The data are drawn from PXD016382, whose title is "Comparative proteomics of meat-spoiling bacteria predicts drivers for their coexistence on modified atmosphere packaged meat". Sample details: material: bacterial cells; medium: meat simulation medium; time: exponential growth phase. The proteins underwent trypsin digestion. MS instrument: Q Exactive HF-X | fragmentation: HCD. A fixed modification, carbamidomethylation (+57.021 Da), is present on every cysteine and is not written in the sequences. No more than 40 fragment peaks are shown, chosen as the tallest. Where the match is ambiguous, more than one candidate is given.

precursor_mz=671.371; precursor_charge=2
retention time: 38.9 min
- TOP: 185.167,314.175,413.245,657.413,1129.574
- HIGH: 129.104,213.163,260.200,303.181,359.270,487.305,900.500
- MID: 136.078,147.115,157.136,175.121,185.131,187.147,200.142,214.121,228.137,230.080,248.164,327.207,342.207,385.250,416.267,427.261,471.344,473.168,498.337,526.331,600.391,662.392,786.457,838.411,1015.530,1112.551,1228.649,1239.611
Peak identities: 157.136 is int(LA-CO), 175.121 is y1, 185.131 is int(LA), 185.167 is a2, 213.163 is b2, 214.121 is int(VN), 230.080 is int(ND), 303.181 is y3, 327.207 is b3, 416.267 is y4, 473.168 is int(NDNE), 487.305 is y5, 600.391 is y6, 657.413 is y7, 786.457 is y8, 838.411 is b8-NH3, 900.500 is y9, 1015.530 is y10, 1112.551 is y11-NH3, 1129.574 is y11, 1228.649 is y12
Suggested sequence: IVNDNEGLAIGAR
Confidence in the match: 99%
Mods: none; Molecular formula: C56H96N18O20; Calculated mass: 1340.7048 Da; Explained intensity: 60%; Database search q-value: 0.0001; From protein: Probable dual-specificity RNA methyltransferase RlmN (rlmN, A0A2R7ZUG5); Position in protein: 178-190